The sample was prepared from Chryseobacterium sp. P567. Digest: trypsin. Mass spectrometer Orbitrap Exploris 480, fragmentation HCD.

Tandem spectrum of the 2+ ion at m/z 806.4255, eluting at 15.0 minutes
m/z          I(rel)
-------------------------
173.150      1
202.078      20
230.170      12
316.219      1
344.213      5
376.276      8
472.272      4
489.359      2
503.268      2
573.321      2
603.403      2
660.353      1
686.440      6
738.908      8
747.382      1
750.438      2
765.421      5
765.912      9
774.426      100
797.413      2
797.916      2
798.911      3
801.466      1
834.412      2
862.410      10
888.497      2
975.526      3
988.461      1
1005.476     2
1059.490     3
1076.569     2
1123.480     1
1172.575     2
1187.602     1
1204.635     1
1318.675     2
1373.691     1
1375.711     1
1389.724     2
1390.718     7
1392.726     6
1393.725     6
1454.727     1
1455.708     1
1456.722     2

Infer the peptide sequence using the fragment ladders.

The precursor sits at m/z 806.4255 with charge 2+, so the neutral mass is 1610.836 Da.

Reading from the C-terminal end, the y series starts at water plus a proton (19.018):
y1 376.276: +357.258 = K(+229.16)
y2 489.359: +113.083 = L/I
y3 603.403: +114.044 = N
y4 750.438: +147.035 = M(+15.99)
Step from the final y ion to the whole peptide (MH+): 861.41 = an unread stretch

b series, read from the N-terminus, beginning at a proton (1.007):
b1 344.213: +343.206 = N with the terminal +229.16
b2 472.272: +128.059 = Q
b3 573.321: +101.049 = T
b4 660.353: +87.032 = S
b5 747.382: +87.029 = S
b6 862.410: +115.028 = D
b8 1123.480: +261.070 = maybe C(+57.02) + T, or M(+15.99) + N; order not shown
MH+ - H2O - last b ion: 470.35 = maybe K(+229.16) + L/I; order not shown

Match: (tmt)-NQTSSDM(ox)NIK(tmt), calculated mass 1610.834 Da. Note that the steps do not separate L from I.

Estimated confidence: 99%
Fragment ions: {"prec-64^2+": 774.43, "whole tag": 230.17, "b6": 862.41, "y1": 376.28, "y4-64": 686.44, "b1": 344.21, "b2": 472.27, "y7-64": 975.53, "b8-64": 1059.49, "prec-17^2+": 797.92, "a6": 834.41, "y6-64": 888.50, "b9-64": 1172.58, "b3": 573.32, "prec-18^2+": 797.41, "y3": 603.40, "y2": 489.36, "y4": 750.44, "b5": 747.38, "b4": 660.35, "y9-64": 1204.64, "a1": 316.22, "y5-64": 801.47, "b8": 1123.48}